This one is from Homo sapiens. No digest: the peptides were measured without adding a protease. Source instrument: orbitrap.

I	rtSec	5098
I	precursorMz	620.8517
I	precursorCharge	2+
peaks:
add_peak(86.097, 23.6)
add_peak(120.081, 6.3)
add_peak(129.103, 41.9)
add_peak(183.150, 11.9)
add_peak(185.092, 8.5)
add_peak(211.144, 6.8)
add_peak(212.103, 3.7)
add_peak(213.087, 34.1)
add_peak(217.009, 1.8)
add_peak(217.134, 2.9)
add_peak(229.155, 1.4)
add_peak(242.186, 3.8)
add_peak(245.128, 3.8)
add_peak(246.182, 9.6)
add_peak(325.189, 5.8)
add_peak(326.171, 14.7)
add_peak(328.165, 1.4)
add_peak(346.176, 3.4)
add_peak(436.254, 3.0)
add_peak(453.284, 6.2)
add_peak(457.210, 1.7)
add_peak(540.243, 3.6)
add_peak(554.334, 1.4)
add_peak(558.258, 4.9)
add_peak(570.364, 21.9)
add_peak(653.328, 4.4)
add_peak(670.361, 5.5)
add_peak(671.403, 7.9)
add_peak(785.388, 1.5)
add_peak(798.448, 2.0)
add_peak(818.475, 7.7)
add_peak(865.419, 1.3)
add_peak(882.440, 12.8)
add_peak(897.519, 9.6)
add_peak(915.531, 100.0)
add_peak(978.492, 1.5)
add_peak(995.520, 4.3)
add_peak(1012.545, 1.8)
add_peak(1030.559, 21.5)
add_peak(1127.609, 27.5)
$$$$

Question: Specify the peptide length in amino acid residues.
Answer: Peptide length = 11 residues.

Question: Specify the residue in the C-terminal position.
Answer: Valine, V.

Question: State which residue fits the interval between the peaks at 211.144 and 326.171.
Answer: The two peaks differ by 115.027; this matches aspartate (D), residue mass 115.027.

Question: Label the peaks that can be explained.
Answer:
ion	m/z
y2	246.182
y5	570.364
y6	671.403
y7	818.475
y8	915.531
y9	1030.559
y10	1127.609
b2	211.144
b3	326.171
b8	882.440
b9	995.520
y2-17	229.155
y8-18	897.519
y9-18	1012.545
b6-18	653.328
b8-17	865.419
b9-17	978.492
a2	183.150
int PD-28	185.092
int PN	212.103
int PD	213.087
int PF-28	217.134
int LK	242.186
int PF	245.128
int PNL	325.189
int PFT-18	328.165
int PFT	346.176
int PNLK	453.284
int PDPF	457.210
int PDPFT	558.258
int PFTPNL	670.361
imm. L/I	86.097
imm. F	120.081

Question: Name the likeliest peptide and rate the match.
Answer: LPDPFTPNLKV, probability 0.99

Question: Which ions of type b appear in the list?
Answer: b2, b3, b8 and b9.